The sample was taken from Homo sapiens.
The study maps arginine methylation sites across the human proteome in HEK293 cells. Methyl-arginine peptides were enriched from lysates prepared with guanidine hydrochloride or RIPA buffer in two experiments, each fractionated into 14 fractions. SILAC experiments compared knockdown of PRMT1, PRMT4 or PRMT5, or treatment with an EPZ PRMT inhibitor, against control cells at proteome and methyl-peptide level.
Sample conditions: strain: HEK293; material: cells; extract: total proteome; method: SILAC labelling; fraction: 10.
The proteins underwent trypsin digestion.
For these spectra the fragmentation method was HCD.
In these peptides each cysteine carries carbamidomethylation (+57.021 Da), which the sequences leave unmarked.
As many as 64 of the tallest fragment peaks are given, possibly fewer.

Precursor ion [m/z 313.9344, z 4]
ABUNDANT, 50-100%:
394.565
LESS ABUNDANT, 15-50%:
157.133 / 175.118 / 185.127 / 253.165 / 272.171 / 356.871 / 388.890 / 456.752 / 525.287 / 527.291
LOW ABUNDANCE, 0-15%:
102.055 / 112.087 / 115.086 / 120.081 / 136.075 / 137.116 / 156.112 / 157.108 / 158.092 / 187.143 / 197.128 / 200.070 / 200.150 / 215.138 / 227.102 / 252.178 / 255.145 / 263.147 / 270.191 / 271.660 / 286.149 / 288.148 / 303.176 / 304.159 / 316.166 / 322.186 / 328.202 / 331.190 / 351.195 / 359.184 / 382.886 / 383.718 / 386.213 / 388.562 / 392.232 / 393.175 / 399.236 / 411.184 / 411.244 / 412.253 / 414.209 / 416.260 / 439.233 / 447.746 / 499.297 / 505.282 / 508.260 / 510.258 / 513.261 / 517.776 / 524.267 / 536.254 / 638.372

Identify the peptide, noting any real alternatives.
ALREQLNRPR
How sure: firm, 99%
Also possible: none

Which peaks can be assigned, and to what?
* 102.055 = imm(E)
* 112.087 = imm(R-NH3)
* 157.108 = y1-H2O
* 157.133 = a2
* 158.092 = y1-NH3
* 175.118 = y1
* 185.127 = b2
* 255.145 = y2-NH3
* 263.147 = y4-NH3++
* 270.191 = LR internal
* 271.660 = y4++
* 272.171 = y2
* 286.149 = RE internal
* 328.202 = y5++
* 356.871 = y8+++
* 383.718 = y6-NH3++
* 392.232 = y6++
* 394.565 = y9+++
* 399.236 = LRE internal
* 411.244 = y3-NH3
* 414.209 = REQ internal
* 447.746 = y7-H2O++
* 456.752 = y7++
* 525.287 = y4-NH3
* 527.291 = LREQ internal
* 638.372 = y5-NH3

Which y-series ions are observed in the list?
y1, y2, y4, y5, y6, y7, y8 and y9.

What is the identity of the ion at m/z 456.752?
What appears at m/z 456.752 is y7++, namely the last 7 residues (EQLNRPR), charge 2+.

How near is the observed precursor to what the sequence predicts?
Theory gives m/z 313.9363; the error is then -6.0 ppm.